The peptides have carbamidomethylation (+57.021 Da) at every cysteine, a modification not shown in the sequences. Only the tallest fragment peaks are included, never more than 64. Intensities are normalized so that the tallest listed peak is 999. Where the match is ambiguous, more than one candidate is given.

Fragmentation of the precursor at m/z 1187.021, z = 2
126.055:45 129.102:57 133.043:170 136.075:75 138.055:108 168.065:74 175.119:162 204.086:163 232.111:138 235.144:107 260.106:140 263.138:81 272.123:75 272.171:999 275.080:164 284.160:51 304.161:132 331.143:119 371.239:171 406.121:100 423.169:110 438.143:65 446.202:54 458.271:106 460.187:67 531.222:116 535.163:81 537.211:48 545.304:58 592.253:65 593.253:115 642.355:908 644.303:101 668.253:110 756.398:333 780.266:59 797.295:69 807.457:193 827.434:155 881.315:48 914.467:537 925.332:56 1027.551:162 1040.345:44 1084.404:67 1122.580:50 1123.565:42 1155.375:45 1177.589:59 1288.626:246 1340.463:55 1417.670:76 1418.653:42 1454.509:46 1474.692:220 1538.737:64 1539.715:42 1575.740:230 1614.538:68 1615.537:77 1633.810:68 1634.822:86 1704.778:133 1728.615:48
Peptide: VYCNMETGETCISANPSSVPR isolated at M+1
Confidence: 90%
Modifications: only the fixed ones; Matched intensity: 70%; Protein's organism: Homo sapiens; Measured neutral mass: 2372.027 Da (M+1 peak)
Ion assignments: {"y1 +R": 175.119, "y2 +P": 272.171, "y3 +V": 371.239, "y4 +S": 458.271, "y5 +S": 545.304, "y6 +P": 642.355, "y7 +N": 756.398, "y8 +A": 827.434, "y9 +S": 914.467, "y10 +I": 1027.551, "y12 +TC": 1288.626, "y13 +E": 1417.670, "y14 +G": 1474.692, "y15 +T": 1575.740, "y16 +E": 1704.778, "b2 +VY": 263.138, "b3 +C": 423.169, "b4 +N": 537.211, "b5 +M": 668.253, "b6 +E": 797.295, "b9 +TGE": 1084.404, "b6-NH3": 780.266, "b7-NH3": 881.315, "a2": 235.144, "int PSS": 272.123, "int CN": 275.080, "int SVP": 284.160, "int CNM": 406.121, "int YCN": 438.143, "int CNME": 535.163, "C(cam) immonium": 133.043, "Y immonium": 136.075}
Probably mixed in: CVAEALLCNGQDDCGDSSDER (2+), giving b2 260.106, y2 304.161, b3 331.143, b4 460.187, b5 531.222, y5 593.253, b6 644.303, y8 925.332, y10 1155.375, y12 1340.463, y13 1454.509, y14 1614.538

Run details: Taxon: Homo sapiens. The study tests whether neural progenitor cells derived from patient induced pluripotent stem cells model a homoplasmic MT-ATP6 mitochondrial DNA mutation, and uses them for phenotype-based drug screening. The proteomics runs profile seven cell samples, each measured as a single unfractionated run and as strong cation exchange fractions. Sample conditions: method: strong cation exchange fractionation; extract: strong cation exchange peptide fraction; fraction: SCX fraction 3. Digestion: trypsin. Peptides were fragmented with HCD.